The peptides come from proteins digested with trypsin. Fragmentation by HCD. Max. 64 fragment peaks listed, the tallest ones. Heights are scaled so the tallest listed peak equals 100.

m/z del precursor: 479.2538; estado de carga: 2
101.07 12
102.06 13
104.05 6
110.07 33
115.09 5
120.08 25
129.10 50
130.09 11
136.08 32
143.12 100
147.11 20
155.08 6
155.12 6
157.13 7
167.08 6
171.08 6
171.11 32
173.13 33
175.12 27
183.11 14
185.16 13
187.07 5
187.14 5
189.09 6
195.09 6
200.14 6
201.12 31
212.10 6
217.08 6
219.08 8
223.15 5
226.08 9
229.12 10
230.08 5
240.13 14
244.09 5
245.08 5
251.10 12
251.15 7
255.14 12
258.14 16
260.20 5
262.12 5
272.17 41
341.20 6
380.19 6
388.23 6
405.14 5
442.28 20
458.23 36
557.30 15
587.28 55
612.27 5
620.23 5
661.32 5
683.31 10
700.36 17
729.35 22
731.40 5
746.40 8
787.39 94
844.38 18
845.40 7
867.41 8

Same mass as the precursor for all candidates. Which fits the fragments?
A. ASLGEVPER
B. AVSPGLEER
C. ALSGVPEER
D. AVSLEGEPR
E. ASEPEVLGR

Answer: D, AVSLEGEPR. Tally of matched b and y ions: 2 for A, 5 for B, 1 for C, 8 for D and 1 for E.

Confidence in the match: 99%
Fragment annotation: 102.06 imm(E), 143.12 a2, 171.11 b2, 173.13 internal SL-CO, 175.12 y1, 183.11 internal SL-H2O, 187.07 internal EG, 201.12 internal SL, 240.13 b3-H2O, 255.14 y2-NH3, 258.14 b3, 272.17 y2, 458.23 y4, 587.28 y5, 700.36 y6, 787.39 y7